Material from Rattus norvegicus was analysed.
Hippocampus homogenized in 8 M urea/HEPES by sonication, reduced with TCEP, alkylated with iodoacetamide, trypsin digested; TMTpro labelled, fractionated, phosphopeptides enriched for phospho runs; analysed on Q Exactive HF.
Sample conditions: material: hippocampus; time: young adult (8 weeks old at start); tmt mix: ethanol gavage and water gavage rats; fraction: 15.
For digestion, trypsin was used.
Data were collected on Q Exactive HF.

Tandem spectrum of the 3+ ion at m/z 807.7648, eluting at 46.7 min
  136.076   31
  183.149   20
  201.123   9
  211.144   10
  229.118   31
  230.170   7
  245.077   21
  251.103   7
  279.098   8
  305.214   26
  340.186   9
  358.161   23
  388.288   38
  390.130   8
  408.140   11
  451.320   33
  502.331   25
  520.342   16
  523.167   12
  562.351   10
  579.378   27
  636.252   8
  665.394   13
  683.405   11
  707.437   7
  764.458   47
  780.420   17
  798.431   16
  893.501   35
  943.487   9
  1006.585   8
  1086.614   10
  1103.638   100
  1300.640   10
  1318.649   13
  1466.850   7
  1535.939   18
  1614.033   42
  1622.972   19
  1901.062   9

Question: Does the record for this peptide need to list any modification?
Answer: Yes, record a TMTpro tag on K8 and a TMTpro tag on K15.

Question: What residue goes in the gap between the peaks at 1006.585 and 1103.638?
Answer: The gap equals 97.053 and corresponds to proline (P), which has a residue mass of 97.053.

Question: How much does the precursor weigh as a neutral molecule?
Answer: (m/z − 1.00728) × 3 = 2420.273 Da.

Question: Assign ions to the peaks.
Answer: 136.076 imm. Y, 183.149 internal PI-CO, 201.123 a2, 211.144 internal PI, 229.118 b2, 245.077 internal DE, 251.103 internal YS, 279.098 internal YD, 305.214 intact tag, 340.186 internal PIE, 358.161 b3, 390.130 internal DEY-H2O, 408.140 internal DEY, 451.320 y1, 502.331 internal SK[TMTpro]-H2O, 520.342 internal SK[TMTpro], 523.167 internal DEYD, 562.351 y2-NH3, 579.378 y2, 636.252 b5, 665.394 internal YSK[TMTpro]-H2O, 683.405 internal YSK[TMTpro], 707.437 y3, 764.458 y4, 798.431 internal DYSK[TMTpro], 893.501 y5, 1006.585 y6, 1086.614 y7-NH3, 1103.638 y7, 1300.640 b8-H2O, 1318.649 b8, 1535.939 y8, 1622.972 y9, 1901.062 y11

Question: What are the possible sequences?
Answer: IDEYDYSK[TMTpro]PIEGQQK[TMTpro] - 99%